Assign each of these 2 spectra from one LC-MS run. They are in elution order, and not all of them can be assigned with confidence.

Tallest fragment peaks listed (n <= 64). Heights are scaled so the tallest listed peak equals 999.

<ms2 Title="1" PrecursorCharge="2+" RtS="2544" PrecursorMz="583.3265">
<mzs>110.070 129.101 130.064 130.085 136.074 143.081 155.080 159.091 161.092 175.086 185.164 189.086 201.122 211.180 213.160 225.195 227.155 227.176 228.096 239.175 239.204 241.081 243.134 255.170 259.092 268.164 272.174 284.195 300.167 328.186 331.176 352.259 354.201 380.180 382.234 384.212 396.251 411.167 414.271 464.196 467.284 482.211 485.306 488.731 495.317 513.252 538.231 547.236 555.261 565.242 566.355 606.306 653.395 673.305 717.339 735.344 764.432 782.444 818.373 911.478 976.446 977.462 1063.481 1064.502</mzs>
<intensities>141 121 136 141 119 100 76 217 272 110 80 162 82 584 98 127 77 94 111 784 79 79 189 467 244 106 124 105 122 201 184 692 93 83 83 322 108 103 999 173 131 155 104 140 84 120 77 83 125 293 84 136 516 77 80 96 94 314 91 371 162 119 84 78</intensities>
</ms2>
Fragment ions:
y(4): 414.271
y(5) +A: 485.306
y(7) +AP: 653.395
y(8) +E: 782.444
y(9) +E: 911.478
b(2) +[+27.9949]-II: 255.170
b(3) +E: 384.212
b(4) +E: 513.252
y(1)-H2O: 129.101
y(1)-NH3: 130.085
y(8)-H2O: 764.432
a(2): 227.176
int. PGI: 268.164
Ranked matches:
* [+27.9949]-IIEEAPAPGIK, probability 85%
* something unlisted, probability 15%
Molecular formula: C53H88N12O17
Precursor mass error: -0.5 ppm
Matched intensity: 32%
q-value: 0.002

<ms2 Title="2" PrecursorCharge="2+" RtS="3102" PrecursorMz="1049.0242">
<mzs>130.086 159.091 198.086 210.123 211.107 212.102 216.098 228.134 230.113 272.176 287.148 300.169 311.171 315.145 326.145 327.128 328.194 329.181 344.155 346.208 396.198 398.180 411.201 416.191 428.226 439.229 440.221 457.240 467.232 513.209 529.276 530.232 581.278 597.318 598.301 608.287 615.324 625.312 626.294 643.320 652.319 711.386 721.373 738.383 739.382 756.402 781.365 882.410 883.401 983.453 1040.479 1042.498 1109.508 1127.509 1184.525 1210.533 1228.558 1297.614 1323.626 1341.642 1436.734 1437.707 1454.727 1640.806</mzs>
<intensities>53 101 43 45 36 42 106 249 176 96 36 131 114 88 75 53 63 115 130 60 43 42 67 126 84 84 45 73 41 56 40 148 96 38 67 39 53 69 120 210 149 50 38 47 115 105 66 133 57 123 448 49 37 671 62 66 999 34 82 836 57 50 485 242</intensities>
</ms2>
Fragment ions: no assignments
Ranked matches: no reliable match

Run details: Protease used: trypsin. Mass spectrometer Orbitrap Fusion Lumos, fragmentation HCD.